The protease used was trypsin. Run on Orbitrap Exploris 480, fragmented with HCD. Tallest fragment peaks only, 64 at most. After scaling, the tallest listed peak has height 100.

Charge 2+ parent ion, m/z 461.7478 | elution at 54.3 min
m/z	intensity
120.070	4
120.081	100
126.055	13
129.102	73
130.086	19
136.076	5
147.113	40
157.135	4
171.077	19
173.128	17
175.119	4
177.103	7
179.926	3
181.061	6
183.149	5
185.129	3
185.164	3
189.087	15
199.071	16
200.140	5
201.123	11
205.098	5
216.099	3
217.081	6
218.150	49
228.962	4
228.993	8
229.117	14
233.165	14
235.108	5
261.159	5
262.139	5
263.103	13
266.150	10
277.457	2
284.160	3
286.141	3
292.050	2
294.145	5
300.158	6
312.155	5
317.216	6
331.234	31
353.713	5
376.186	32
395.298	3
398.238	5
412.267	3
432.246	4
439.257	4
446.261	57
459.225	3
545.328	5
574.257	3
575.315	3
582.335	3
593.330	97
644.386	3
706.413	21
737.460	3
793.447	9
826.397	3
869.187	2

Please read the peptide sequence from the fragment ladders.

The neutral mass calculated from the precursor m/z 461.7478 and charge 2+ is 921.481 Da.

The y ions, taken from the C-terminus, build up from water plus a proton (19.018):
y1 147.113: +128.095 = K
y2 218.150: +71.037 = A
y3 331.234: +113.084 = L/I
y4 446.261: +115.027 = D
y5 593.330: +147.069 = F
y6 706.413: +113.083 = L/I
y7 793.447: +87.034 = S
Remaining mass between the last y ion and MH+: 129.04 = E

The matched sequence, ESIFDLAK, has a theoretical mass of 921.481 Da. The steps do not tell L from I, so the letters chosen there are not shown by the ladders.

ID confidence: almost certain, 99%
Interpreted peaks:
mz,ion
120.081,imm. F
129.102,y(1)-18
130.086,y(1)-17
147.113,y(1)
157.135,int LA-28
185.129,int LA
189.087,a(2)
199.071,b(2)-18
200.140,y(2)-18
201.123,y(2)-17
217.081,b(2)
218.150,y(2)
229.117,int DL
233.165,int IF-28
235.108,int FD-28
261.159,int IF
263.103,int FD
300.158,int DLA
312.155,b(3)-18
331.234,y(3)
353.713,y(6)^2
376.186,int IFD
446.261,y(4)
459.225,b(4)-18
575.315,y(5)-18
593.330,y(5)
706.413,y(6)
793.447,y(7)